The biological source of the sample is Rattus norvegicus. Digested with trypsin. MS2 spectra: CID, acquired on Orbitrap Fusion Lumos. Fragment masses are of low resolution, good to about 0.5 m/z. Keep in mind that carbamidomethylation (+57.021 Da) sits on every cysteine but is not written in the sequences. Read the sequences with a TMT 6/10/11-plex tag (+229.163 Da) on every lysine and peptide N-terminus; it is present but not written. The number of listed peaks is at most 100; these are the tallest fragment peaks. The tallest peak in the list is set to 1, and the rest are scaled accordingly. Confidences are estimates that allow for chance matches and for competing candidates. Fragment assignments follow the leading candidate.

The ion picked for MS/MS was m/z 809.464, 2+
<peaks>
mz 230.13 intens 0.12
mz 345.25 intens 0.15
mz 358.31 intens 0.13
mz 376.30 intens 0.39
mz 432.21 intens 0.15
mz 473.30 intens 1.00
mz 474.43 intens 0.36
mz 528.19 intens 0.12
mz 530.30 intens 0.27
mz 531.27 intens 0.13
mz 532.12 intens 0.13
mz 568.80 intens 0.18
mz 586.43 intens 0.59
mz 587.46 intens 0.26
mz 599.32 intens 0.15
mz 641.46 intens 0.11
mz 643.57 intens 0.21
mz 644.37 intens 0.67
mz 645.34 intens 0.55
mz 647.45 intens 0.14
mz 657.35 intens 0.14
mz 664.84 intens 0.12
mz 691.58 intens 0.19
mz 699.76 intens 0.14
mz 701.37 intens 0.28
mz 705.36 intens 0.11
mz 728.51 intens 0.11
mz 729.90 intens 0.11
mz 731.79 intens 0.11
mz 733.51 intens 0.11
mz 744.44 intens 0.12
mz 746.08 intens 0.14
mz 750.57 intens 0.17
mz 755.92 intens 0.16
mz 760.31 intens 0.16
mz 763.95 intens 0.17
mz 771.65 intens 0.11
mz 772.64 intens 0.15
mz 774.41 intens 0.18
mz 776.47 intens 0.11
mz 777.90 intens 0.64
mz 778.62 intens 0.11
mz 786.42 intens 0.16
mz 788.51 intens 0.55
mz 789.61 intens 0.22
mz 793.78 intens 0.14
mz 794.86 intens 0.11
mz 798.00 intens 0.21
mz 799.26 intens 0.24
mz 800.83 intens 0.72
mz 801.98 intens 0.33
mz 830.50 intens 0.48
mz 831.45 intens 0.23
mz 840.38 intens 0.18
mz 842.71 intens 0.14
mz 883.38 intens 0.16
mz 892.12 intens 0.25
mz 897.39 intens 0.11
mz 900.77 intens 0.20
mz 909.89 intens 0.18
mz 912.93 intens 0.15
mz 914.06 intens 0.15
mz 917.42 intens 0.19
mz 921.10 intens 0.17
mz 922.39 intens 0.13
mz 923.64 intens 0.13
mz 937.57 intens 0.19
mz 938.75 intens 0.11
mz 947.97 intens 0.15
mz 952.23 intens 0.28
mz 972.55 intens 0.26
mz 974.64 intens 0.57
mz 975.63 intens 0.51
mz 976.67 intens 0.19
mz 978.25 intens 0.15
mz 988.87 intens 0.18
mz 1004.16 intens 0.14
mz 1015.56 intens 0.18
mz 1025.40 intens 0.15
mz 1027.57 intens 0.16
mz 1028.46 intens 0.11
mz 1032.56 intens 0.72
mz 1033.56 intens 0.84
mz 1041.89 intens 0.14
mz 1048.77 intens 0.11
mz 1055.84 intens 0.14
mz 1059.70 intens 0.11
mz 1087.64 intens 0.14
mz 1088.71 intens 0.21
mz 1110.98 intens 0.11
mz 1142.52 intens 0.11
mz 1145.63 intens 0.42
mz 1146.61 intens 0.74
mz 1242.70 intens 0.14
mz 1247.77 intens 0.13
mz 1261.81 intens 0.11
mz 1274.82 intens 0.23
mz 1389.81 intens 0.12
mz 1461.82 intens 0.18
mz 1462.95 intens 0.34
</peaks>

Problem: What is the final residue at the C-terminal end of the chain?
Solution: Lysine (K).

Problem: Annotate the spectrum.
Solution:
  376.30 y1
  473.30 y2
  586.43 y3
  701.37 y4
  788.51 y5
  974.64 y6
  1087.64 y7
  345.25 b1
  432.21 b2
  644.37 b4
  830.50 b5
  917.42 b6
  1032.56 b7
  1145.63 b8
  1242.70 b9
  358.31 y1-H2O
  800.83 parent-H2O²⁺
  474.43 y2 13C
  587.46 y3 13C
  789.61 y5 13C
  831.45 b5 13C

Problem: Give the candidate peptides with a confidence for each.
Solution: DSVLWSDIPK (high, 99%)

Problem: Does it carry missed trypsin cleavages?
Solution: Zero missed sites.